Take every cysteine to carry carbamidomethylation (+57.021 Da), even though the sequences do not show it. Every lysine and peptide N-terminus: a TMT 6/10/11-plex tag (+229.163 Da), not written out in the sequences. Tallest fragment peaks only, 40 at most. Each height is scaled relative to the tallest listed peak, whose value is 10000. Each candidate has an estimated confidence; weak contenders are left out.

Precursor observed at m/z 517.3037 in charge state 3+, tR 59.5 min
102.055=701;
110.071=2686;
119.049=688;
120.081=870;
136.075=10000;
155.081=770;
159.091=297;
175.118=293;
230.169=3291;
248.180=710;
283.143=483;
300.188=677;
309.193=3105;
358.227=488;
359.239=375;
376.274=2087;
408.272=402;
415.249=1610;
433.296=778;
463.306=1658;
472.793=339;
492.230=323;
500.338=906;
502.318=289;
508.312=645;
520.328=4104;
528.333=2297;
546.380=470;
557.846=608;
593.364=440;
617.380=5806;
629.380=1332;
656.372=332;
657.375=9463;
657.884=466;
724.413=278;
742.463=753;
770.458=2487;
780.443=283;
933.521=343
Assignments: y1 = 376.27, y2 = 463.31, y3 = 520.33, y4 = 617.38, y4++ = 309.19, y5 = 780.44, b2 = 358.23, b3 = 415.25, b4 = 528.33, b5 = 657.38, b6 = 770.46, b7 = 933.52, y3-H2O = 502.32, y4-H2O++ = 300.19, a4 = 500.34, a5 = 629.38, a6 = 742.46, internal PG = 155.08, imm(E) = 102.06, imm(Y) = 136.08, cleaved tag = 230.17
Ranking:
1) GAGIEIYPGSK	0.99
Formula: C65[13C]8H118N14[15N]2O20
Mass error: -1.6 ppm
Intensity explained: 82%
Bond coverage: 9 of 10
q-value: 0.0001
From protein: SHC SH2 domain-binding protein 1 (Shcbp1, Q9Z179)
Precursor neutral mass: 1548.889 Da
Residues the ladder does not order: G1-A2

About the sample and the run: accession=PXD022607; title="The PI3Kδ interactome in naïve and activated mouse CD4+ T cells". Species: Mus musculus. The protease here was trypsin. MS2 spectra: HCD, acquired on Q Exactive Plus.